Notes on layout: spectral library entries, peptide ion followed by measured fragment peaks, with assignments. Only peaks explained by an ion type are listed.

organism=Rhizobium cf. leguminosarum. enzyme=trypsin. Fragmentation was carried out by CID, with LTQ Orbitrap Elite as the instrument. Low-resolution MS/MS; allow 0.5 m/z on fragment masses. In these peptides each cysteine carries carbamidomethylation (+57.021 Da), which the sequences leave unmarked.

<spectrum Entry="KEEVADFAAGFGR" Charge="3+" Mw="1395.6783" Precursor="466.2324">
<mz>436.16 507.19 445.64 481.17 379.04 819.34 509.60 890.37 437.16 410.02 583.16 289.44 578.13 672.27 508.20 820.35 891.32 486.10 673.29</mz>
<relInt>1.00 0.68 0.62 0.59 0.24 0.22 0.20 0.18 0.14 0.13 0.11 0.08 0.08 0.07 0.06 0.05 0.05 0.04 0.03</relInt>
<assignment>"y4" "y5" "b8++" "b9++" "y3" "b7" "b10++" "b8" "y4 M+1" "b7++" "b11++" "y6++" "y6" "b6" "y5 M+1" "b7 M+1" "b8 M+1" "b4" "b6 M+1"</assignment>
</spectrum>
Confidence in the match: very high

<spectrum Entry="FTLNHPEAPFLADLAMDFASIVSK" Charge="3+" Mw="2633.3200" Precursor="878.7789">
<mz>1201.36 819.83 1151.96 997.37 1051.86 866.38 1068.39 998.28 533.15 783.98 867.36 727.64 1095.38 1069.37 1244.94 446.17 848.35 751.43 942.41 604.13 333.02</mz>
<relInt>1.00 0.95 0.84 0.82 0.77 0.71 0.65 0.59 0.57 0.55 0.48 0.47 0.45 0.40 0.37 0.31 0.28 0.26 0.26 0.25 0.19</relInt>
<assignment>"b22++" "b15++" "b21++" "y9" "b19++" "y8" "y10" "y9 M+1" "y5" "b14++" "y8 M+1" "b13++" "b20++" "y10 M+1" "b23++" "y4" "y8-H2O" "y7" "b17++" "y6" "y3"</assignment>
</spectrum>
Confidence in the match: very high

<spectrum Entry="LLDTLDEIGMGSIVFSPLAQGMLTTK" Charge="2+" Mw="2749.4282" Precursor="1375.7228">
<mz>1392.74 1059.56 1293.76 1393.69 1146.70 1837.92 1358.65 885.59 1340.74 1457.95 1439.74 782.36 913.43 1505.91 1359.61 1205.29 1101.61 1060.40 1649.88 650.23 849.45 1294.86 1158.61 970.62 1440.78 1973.08 1604.82 778.59 1592.95</mz>
<relInt>1.00 0.84 0.52 0.51 0.44 0.38 0.34 0.26 0.25 0.21 0.21 0.21 0.19 0.18 0.17 0.16 0.16 0.15 0.14 0.13 0.13 0.13 0.12 0.12 0.12 0.11 0.11 0.11 0.10</relInt>
<assignment>"y13" "y10" "y12" "y13 M+1" "y11" "y18" "b13" "a8" "b13-H2O" "b14" "b14-H2O" "b7-H2O" "b8" "y14" "b13 M+1" "y23++" "b10" "y10 M+1" "y16" "y6" "y8" "y12 M+1" "b11" "b9" "b14-H2O M+1" "b19" "b15" "y7" "y15"</assignment>
</spectrum>
Confidence in the match: very high

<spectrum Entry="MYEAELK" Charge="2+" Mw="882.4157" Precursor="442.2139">
<mz>589.20 752.34 266.91 433.10 294.92 590.20 753.33 260.00 460.11 424.14 624.17 571.26 461.15 389.17 146.93 737.12 625.11</mz>
<relInt>1.00 0.60 0.49 0.23 0.22 0.22 0.18 0.15 0.15 0.10 0.06 0.05 0.04 0.04 0.03 0.02 0.02</relInt>
<assignment>"y5" "y6" "a2" "prec-H2O++" "b2" "y5 M+1" "y6 M+1" "y2" "y4" "b3" "b5" "y5-H2O" "y4 M+1" "y3" "y1" "b6" "b5 M+1"</assignment>
</spectrum>
Confidence in the match: very high